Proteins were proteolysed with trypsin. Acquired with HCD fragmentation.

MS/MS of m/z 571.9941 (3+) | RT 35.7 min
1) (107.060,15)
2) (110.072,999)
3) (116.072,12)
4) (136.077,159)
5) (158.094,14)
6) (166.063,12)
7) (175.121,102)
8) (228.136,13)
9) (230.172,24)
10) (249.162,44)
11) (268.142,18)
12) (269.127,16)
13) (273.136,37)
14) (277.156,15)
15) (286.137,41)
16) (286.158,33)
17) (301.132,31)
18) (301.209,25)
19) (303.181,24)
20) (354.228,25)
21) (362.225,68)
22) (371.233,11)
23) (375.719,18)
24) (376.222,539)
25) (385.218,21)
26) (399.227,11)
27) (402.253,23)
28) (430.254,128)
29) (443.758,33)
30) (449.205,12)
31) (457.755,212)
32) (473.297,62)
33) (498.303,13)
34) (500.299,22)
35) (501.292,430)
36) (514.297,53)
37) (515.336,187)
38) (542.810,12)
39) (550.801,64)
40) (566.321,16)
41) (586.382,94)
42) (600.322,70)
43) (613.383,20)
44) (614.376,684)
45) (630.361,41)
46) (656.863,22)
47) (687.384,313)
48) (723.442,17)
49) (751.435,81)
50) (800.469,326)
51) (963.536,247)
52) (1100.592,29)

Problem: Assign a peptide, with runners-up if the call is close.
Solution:
* [TMT6plex]-AEAIHYIGDLVQR 0.99

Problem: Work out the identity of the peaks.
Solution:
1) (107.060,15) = none
2) (110.072,999) = imm H
3) (116.072,12) = none
4) (136.077,159) = imm Y
5) (158.094,14) = y1-NH3
6) (166.063,12) = none
7) (175.121,102) = y1
8) (228.136,13) = internal VQ
9) (230.172,24) = whole tag
10) (249.162,44) = internal YI-CO
11) (268.142,18) = none
12) (269.127,16) = none
13) (273.136,37) = internal HY-CO
14) (277.156,15) = internal YI
15) (286.137,41) = none
16) (286.158,33) = none
17) (301.132,31) = internal HY
18) (301.209,25) = b1
19) (303.181,24) = y2
20) (354.228,25) = none
21) (362.225,68) = none
22) (371.233,11) = none
23) (375.719,18) = none
24) (376.222,539) = b5²⁺
25) (385.218,21) = none
26) (399.227,11) = internal IGDL
27) (402.253,23) = y3
28) (430.254,128) = b2
29) (443.758,33) = none
30) (449.205,12) = internal YIGD
31) (457.755,212) = b6²⁺
32) (473.297,62) = a3
33) (498.303,13) = y4-NH3
34) (500.299,22) = none
35) (501.292,430) = b3
36) (514.297,53) = b7²⁺
37) (515.336,187) = y4
38) (542.810,12) = b8²⁺
39) (550.801,64) = y9²⁺
40) (566.321,16) = precursor-NH3³⁺
41) (586.382,94) = a4
42) (600.322,70) = b9²⁺
43) (613.383,20) = none
44) (614.376,684) = b4
45) (630.361,41) = y5
46) (656.863,22) = b10²⁺
47) (687.384,313) = y6
48) (723.442,17) = a5
49) (751.435,81) = b5
50) (800.469,326) = y7
51) (963.536,247) = y8
52) (1100.592,29) = y9